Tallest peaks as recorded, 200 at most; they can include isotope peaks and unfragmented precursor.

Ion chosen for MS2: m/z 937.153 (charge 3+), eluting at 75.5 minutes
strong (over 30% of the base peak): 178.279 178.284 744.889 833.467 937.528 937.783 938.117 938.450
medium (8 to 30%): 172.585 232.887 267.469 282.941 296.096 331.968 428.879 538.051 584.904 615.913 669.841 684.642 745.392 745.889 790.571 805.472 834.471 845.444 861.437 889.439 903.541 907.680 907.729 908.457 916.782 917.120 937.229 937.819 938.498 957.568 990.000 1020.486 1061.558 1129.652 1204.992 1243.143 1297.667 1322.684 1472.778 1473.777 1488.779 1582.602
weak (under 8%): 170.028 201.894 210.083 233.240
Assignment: RVSPFFVPMM[Oxidation]IPDM[Oxidation]ATGQISIALGAK [55%]
Neutral mass: 2808.437 Da
Interpreted peaks:
744.889: y15^2
745.392: y15^2 M+1
745.889: y15^2 M+2
805.472: a7
833.467: b7
834.471: b7 M+1
957.568: y10
1061.558: b9
1129.652: y12
1488.779: y15

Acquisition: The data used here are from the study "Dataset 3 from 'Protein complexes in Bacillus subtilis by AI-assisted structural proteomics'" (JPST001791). Species: Bacillus subtilis subsp. subtilis str. 168. Enzyme: trypsin. Tandem mass spectra were obtained on Orbitrap Fusion Lumos.